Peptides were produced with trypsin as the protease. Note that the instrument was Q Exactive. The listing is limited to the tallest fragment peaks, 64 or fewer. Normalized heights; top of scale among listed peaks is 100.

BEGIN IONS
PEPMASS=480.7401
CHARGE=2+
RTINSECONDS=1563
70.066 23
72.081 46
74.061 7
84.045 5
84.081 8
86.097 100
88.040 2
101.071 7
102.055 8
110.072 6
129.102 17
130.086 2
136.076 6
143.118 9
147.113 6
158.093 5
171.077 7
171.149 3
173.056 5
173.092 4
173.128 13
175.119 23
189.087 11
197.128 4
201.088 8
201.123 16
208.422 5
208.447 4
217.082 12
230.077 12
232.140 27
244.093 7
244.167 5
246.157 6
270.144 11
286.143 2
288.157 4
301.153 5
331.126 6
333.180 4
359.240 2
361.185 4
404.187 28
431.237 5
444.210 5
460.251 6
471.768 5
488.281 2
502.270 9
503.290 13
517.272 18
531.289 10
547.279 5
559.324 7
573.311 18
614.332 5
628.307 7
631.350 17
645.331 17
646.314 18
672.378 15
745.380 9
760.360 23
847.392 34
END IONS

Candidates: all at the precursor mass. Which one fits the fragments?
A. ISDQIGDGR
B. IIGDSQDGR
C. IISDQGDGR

ISDQIGDGR, candidate A.

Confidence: 0.99
Fragment annotation:
86.097,imm(L/I)
847.392,y8
404.187,y4
232.140,y2
175.119,y1
760.360,y7
517.272,y5
645.331,y6
201.123,b2
173.128,a2
230.077,GDG internal
244.093,DQ internal
628.307,y6-NH3
101.071,imm(Q)
331.126,SDQ internal
173.056,GD internal
84.045,imm(Q-NH3)
158.093,y1-NH3
444.210,b4
288.157,a3
88.040,imm(D)
Probably mixed in: TDVDAVADR/2 at m/z 481.23, with b2 217.082, y3 361.185, y4 460.251, y5 531.289, y6 646.314, y7 745.380